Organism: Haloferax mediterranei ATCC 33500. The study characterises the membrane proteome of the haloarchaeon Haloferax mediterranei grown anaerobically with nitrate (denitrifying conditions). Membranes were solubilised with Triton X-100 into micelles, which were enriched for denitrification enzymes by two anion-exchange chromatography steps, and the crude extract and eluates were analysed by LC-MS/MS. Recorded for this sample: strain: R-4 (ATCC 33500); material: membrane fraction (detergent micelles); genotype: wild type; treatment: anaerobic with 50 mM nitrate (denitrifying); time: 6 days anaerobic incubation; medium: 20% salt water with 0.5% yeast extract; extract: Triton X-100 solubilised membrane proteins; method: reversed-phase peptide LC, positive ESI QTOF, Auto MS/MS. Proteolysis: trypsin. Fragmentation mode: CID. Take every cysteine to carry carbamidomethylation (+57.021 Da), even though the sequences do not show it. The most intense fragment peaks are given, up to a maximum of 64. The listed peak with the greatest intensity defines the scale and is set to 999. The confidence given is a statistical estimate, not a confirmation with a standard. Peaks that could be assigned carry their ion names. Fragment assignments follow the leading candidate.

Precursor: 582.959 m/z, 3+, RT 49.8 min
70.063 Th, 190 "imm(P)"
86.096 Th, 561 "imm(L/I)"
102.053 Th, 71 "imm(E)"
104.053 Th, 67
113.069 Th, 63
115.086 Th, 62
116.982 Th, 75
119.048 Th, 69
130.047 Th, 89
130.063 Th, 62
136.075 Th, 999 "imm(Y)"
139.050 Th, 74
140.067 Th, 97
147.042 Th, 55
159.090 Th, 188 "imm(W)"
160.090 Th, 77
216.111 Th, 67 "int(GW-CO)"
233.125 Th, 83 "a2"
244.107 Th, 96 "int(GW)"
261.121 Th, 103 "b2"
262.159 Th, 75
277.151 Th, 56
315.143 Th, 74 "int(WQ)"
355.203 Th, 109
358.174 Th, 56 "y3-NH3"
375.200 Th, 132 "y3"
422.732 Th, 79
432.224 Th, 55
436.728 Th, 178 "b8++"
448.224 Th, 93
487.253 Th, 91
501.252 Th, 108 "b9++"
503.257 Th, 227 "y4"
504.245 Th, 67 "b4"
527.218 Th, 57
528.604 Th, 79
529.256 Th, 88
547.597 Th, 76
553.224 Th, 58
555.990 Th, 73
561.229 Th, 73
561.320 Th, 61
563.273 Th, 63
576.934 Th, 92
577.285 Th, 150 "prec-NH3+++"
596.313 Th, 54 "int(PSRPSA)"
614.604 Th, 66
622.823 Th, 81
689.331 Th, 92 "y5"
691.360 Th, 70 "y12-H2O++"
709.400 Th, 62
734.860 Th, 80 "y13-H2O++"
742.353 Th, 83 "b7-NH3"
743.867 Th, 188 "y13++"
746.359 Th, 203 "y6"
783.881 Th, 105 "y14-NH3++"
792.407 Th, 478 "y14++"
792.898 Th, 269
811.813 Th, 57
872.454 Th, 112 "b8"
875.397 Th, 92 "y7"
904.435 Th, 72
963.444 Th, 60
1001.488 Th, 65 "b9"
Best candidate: YPSRPSALEGWQAER (confident)
Formula: C77H115N23O24; Calculated monoisotopic mass: 1745.8485 Da; Matched intensity: 65%; Bond coverage: 8 of 14; Taxon: Haloferax mediterranei; Precursor neutral mass: 1745.855 Da; Order not shown by the fragments: S3-R4, P5-L8, A13-R15